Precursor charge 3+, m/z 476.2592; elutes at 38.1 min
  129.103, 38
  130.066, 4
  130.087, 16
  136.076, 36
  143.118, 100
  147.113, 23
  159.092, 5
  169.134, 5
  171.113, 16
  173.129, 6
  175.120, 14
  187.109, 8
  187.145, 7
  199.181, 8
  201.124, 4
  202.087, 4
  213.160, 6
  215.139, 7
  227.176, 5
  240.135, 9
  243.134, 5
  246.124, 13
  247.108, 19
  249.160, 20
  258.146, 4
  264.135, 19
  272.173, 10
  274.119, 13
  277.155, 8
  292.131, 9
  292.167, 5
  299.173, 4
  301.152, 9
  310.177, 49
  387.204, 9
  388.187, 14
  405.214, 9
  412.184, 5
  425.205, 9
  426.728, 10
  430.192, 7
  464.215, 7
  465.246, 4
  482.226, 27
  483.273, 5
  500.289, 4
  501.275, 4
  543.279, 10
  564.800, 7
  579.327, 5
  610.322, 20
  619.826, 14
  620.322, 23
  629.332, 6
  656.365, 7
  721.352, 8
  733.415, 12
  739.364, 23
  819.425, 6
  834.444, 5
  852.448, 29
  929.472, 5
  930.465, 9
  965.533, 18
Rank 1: GLQYLLEKGDYK - 99%
Molecular formula: C66H103N15O20
Mass error: +3.8 ppm
Bond coverage: 10 of 11
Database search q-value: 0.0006
Protein match: Beta-crystallin B2 (CRYBB2, P43320)
Protein positions: 161-172
Taxon: Homo sapiens
Stretches of unproven order: G1-L2
Fragment ions:
  129.103, 38 = y1-H2O
  130.066, 4 = ?
  130.087, 16 = y1-NH3
  136.076, 36 = imm Y
  143.118, 100 = a2
  147.113, 23 = y1
  159.092, 5 = ?
  169.134, 5 = ?
  171.113, 16 = b2
  173.129, 6 = ?
  175.120, 14 = ?
  187.109, 8 = ?
  187.145, 7 = ?
  199.181, 8 = LL-CO internal
  201.124, 4 = ?
  202.087, 4 = ?
  213.160, 6 = ?
  215.139, 7 = LE-CO internal
  227.176, 5 = LL internal
  240.135, 9 = EK-H2O internal
  243.134, 5 = LE internal
  246.124, 13 = ?
  247.108, 19 = ?
  249.160, 20 = YL-CO internal
  258.146, 4 = EK internal
  264.135, 19 = QY-CO internal
  272.173, 10 = ?
  274.119, 13 = ?
  277.155, 8 = YL internal
  292.131, 9 = QY internal
  292.167, 5 = y2-H2O
  299.173, 4 = b3
  301.152, 9 = KGD internal
  310.177, 49 = y2
  387.204, 9 = ?
  388.187, 14 = ?
  405.214, 9 = LQY internal
  412.184, 5 = ?
  425.205, 9 = y3
  426.728, 10 = y7²⁺
  430.192, 7 = EKGD internal
  464.215, 7 = y4-H2O
  465.246, 4 = ?
  482.226, 27 = y4
  483.273, 5 = y8²⁺
  500.289, 4 = ?
  501.275, 4 = ?
  543.279, 10 = ?
  564.800, 7 = y9²⁺
  579.327, 5 = ?
  610.322, 20 = y5
  619.826, 14 = y10-H2O²⁺
  620.322, 23 = y10-NH3²⁺
  629.332, 6 = ?
  656.365, 7 = ?
  721.352, 8 = y6-H2O
  733.415, 12 = ?
  739.364, 23 = y6
  819.425, 6 = ?
  834.444, 5 = y7-H2O
  852.448, 29 = y7
  929.472, 5 = ?
  930.465, 9 = ?
  965.533, 18 = y8

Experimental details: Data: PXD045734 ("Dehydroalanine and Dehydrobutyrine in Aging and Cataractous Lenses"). Sample organism: Homo sapiens. Experimental condition: material: lens fiber cells; extract: urea-insoluble fraction; lens region: outer nucleus. The digestion used trypsin. Instrument used: Q Exactive. Fragmentation used: HCD.